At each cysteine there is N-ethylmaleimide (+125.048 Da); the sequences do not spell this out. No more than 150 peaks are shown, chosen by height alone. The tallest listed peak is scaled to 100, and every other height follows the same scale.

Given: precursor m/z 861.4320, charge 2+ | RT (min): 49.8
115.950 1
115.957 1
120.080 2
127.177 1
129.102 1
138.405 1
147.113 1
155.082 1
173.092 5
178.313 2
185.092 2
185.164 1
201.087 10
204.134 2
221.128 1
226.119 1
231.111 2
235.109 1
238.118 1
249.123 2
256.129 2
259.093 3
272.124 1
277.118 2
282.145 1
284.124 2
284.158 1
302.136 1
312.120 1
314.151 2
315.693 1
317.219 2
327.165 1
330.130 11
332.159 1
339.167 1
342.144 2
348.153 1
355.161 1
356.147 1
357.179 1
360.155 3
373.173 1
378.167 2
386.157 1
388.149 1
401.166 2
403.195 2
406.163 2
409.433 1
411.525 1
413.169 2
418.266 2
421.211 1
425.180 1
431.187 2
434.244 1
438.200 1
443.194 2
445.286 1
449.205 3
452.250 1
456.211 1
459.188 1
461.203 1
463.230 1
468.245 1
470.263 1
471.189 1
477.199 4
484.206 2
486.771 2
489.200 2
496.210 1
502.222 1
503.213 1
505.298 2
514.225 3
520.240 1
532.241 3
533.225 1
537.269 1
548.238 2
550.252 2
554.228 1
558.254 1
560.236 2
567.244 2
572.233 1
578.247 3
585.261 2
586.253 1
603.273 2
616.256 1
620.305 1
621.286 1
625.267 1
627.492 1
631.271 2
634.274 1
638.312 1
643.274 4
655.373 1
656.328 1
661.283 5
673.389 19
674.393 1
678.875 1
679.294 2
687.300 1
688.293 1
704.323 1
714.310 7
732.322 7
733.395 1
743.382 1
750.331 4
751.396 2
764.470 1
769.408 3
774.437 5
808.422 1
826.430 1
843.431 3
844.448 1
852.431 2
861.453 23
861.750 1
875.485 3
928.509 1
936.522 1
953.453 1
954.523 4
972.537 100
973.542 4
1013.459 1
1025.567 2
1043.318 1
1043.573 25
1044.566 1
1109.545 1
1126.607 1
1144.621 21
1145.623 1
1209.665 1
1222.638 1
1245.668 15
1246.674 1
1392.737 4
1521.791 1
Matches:
1. AEQ(+0.98)FTTAPTTPASTLGK, probability 99%
Theoretical neutral mass: 1720.8519 Da
Explained intensity: 68%
Bonds covered: 14 of 16
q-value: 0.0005
Precursor neutral mass: 1720.849 Da
Order not shown by the fragments: A1-E2, P11-A12
Peak identities:
mz,ion
120.080,imm(F)
129.102,y1-H2O+
147.113,y1+
173.092,a2+
201.087,b2+
204.134,y2+
221.128,internal FT-CO
231.111,internal FT-H2O
238.118,internal PAS-H2O
249.123,internal FT
256.129,internal PAS
259.093,internal EQ(+0.98)
277.118,internal Q(+0.98)F
302.136,a3+
312.120,b3-H2O+
317.219,y3+
330.130,b3+
357.179,internal TPAS
360.155,internal Q(+0.98)FT-H2O
378.167,internal Q(+0.98)FT
388.149,internal EQ(+0.98)F-H2O
406.163,internal EQ(+0.98)F
418.266,y4+
421.211,internal FTTA
449.205,a4+
459.188,b4-H2O+
468.245,internal PTTPA
470.263,internal PASTL
477.199,b4+
486.771,y10++
505.298,y5+
550.252,a5+
560.236,b5-H2O+
578.247,b5+
655.373,y7-H2O+
661.283,b6-H2O+
673.389,y7+
674.393,y7+ 13C
679.294,b6+
732.322,b7-H2O+
750.331,b7+
774.437,y8+
852.431,p-H2O++
875.485,y9+
954.523,y10-H2O+
972.537,y10+
973.542,y10+ 13C
1025.567,y11-H2O+
1043.573,y11+
1126.607,y12-H2O+
1144.621,y12+
1145.623,y12+ 13C
1245.668,y13+
1246.674,y13+ 13C
1392.737,y14+
1521.791,y15+

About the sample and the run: Species listed for the study: Yarrowia lipolytica and Rhodotorula toruloides. Sample details: strain: IFO0880; material: cells; method: label-free data-dependent acquisition, Orbitrap Fusion Lumos. Digestion was done with trypsin. MS/MS fragmentation: HCD.